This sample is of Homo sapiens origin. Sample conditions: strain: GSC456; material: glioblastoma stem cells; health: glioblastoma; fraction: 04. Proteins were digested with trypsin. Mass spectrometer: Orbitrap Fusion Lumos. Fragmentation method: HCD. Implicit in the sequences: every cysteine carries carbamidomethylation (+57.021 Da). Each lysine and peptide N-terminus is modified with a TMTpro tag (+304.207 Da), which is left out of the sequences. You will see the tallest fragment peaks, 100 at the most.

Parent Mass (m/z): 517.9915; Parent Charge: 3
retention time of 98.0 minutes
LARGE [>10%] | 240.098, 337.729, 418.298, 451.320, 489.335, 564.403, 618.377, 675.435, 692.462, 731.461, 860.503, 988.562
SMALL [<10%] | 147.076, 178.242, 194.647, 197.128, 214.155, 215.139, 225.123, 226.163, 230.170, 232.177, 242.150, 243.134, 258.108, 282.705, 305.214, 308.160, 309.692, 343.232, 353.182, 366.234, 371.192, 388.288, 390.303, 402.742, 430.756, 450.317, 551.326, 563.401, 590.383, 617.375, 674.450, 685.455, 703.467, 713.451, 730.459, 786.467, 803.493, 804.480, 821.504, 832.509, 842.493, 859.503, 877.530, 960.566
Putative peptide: LAELEQLK
Match probability: 99%
Alternative assignments: none in contention
Mods: only the fixed ones
Molecular formula: C58[13C]14H124N12[15N]4O20
Theoretical neutral mass: 1550.9529 Da
Precursor error: -0.1 ppm
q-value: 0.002
From protein: Vimentin (VIM, P08670)
Position in protein: 132-139
Observed mass: 1550.953 Da
Order not fixed by the main ion series: none
Explained peaks:
y1+	451.320
y1++	226.163
y2+	564.403
y2++	282.705
y3+	692.462
y4+	821.504
b1+	418.298
b2+	489.335
b3+	618.377
b4+	731.461
b5+	860.503
b6+	988.562
y3-H2O+	674.450
y3-NH3+	675.435
y4-H2O+	803.493
y4-NH3+	804.480
y4-NH3++	402.742
b4-H2O+	713.451
b5-H2O+	842.493
a1+	390.303
a3+	590.383
a4+	703.467
a5+	832.509
a6+	960.566
internal-QL-CO	214.155
internal-EL-CO	215.139
internal-EL-H2O	225.123
internal-EQ-H2O	240.098
internal-QL	242.150
internal-EL	243.134
internal-EQ	258.108
internal-LEQ-H2O	353.182
internal-LEQ	371.192
whole tag	305.214